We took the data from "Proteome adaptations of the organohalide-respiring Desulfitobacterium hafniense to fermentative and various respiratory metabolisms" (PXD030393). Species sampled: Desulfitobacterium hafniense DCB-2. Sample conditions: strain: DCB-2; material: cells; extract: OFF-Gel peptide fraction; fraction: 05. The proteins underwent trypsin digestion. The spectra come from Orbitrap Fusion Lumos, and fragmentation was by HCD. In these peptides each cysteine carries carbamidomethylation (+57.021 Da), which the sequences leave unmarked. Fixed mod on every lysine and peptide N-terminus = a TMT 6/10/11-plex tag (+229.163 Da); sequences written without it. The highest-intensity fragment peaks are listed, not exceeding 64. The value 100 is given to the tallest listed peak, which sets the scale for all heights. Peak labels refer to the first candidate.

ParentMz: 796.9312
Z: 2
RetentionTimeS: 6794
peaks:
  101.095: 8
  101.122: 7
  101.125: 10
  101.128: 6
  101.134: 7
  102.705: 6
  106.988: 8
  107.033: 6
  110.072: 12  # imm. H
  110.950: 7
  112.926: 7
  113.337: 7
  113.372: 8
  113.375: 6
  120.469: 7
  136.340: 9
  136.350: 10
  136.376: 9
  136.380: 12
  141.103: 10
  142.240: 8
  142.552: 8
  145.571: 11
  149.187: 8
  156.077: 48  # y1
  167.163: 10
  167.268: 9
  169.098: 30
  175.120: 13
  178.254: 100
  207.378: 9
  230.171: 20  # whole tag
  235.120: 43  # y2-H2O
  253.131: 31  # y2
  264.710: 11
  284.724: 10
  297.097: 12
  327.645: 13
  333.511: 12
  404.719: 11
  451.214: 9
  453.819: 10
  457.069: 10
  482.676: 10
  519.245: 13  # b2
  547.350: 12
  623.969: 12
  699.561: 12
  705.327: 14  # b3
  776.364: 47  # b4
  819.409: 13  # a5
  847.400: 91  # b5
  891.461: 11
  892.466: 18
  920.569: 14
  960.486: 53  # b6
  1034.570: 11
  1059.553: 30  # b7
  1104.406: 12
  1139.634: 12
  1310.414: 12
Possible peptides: {"ECWAALVPALPH": 0.99}
Precursor mass error: +5.9 ppm; Bonds covered: 8 of 11; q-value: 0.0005; Cleavage: one end was not made by the enzyme; Order not fixed by the main ion series: E1-C2, P8-L10